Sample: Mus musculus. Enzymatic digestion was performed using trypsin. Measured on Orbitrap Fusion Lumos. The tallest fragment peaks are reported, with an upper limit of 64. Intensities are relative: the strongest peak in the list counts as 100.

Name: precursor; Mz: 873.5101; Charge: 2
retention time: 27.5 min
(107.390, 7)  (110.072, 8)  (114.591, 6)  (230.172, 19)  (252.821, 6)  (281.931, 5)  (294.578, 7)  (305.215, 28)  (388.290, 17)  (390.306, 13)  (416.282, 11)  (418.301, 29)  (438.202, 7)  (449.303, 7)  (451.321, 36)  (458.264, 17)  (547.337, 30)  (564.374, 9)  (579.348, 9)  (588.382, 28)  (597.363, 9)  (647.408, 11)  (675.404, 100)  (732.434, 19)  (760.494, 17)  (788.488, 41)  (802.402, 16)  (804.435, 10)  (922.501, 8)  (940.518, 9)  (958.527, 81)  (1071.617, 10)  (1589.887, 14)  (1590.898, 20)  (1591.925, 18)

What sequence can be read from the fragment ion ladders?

The precursor appears at m/z 873.5101 with charge 2+; its neutral mass is 1745.006 Da.

y ions, from the C-terminus, starting at water plus a proton (19.018):
y1 451.321: +432.303 = K(+304.21)
y2 588.382: +137.061 = H
y4 732.434: +144.052 = a mass that would fit G + S
y6 958.527: +226.093 = a mass that would fit E + P
MH+ - last y ion: 787.49 = a gap, not read here

With a proton (1.007) as the starting point, the b ladder from the N-terminus reads:
b1 418.301: +417.294 = L/I with the terminal +304.21
b2 547.337: +129.036 = E
b3 675.404: +128.067 = Q
b4 788.488: +113.084 = L/I
b ion 1071.617: +283.129 = a mass that would fit P + W
Subtracting water and the last b ion from MH+: 656.39 = a gap, not read here

b 1071.617 plus y 732.434 differs from the neutral mass plus two protons by 57.03 = G
b 1071.617 plus y 588.382 differs from the neutral mass plus two protons by 87.02 = S

Sequence with mass gaps: (tmtpro)-LEQL[226.093 Da]GSHK(tmtpro). L stands for leucine or isoleucine, which have the same mass.

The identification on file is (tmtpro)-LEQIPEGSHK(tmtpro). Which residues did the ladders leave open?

226.093: PE, 226.095 by calculation
Peptide mass: 1744.997 Da (calculated).

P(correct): 0.99
Assigned peaks: 675.404 = b3+, 958.527 = y6+, 788.488 = b4+, 451.321 = y1+, 547.337 = b2+, 418.301 = b1+, 305.215 = whole tag, 588.382 = y2+, 732.434 = y4+, 760.494 = a4+, 390.306 = a1+, 647.408 = a3+, 1071.617 = b7+, 940.518 = y6-H2O+, 110.072 = immonium H